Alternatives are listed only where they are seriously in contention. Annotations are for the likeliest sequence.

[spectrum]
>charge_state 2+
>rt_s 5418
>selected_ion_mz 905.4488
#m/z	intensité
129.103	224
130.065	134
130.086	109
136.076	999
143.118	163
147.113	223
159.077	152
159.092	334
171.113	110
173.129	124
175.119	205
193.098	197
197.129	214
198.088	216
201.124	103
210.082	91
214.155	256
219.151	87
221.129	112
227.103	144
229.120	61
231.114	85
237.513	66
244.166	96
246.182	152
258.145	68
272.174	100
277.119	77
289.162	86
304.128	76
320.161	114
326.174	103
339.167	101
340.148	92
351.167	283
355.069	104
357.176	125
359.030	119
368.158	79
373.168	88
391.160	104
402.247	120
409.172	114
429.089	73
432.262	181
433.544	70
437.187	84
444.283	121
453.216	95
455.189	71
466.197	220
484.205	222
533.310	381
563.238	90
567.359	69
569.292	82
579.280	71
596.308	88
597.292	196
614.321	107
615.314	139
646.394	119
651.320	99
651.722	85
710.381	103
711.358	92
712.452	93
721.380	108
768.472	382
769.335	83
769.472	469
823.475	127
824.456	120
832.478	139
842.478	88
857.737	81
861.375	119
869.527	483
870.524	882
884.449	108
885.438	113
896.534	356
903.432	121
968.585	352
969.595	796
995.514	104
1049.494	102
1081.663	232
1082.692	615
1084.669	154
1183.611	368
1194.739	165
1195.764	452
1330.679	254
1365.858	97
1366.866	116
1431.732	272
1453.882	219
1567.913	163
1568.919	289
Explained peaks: 147.113 is y1 +K; 246.182 is y2 +V; 432.262 is y3 +W; 533.310 is y4 +T; 646.394 is y5 +I; 832.478 is y6 +W; 1183.611 is y9 +TSY; 1330.679 is y10 +F; 1431.732 is y11 +T; 159.077 is b2 +AS; 129.103 is y1-H2O; 130.086 is y1-NH3; 198.088 is b3-H2O; 409.172 is int SGYT; 437.187 is int SYW; 136.076 is Imm-Y; 159.092 is Imm-W
Best match: ASGYTFTSYWITWVK
Probability correct: 0.99
Modified residues: none
Theoretical neutral mass: 1808.8774 Da
Error: +3.1 ppm
Intensity explained: 24%
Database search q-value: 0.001
Measured neutral mass: 1808.883 Da
Order not shown by the fragments: A1-S2, G3-Y4, T7-Y9
Probably co-isolated: QLDSGLLLVTGPLVINR (2+), giving 175.119 is y1; 289.162 is y2; 357.176 is b3; 402.247 is y3; 614.321 is b6; 768.472 is y7; 869.527 is y8

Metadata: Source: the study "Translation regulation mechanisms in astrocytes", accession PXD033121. The sample is from Mus musculus. Digestion enzyme: trypsin. Instrument: Q Exactive HF; fragmentation: HCD.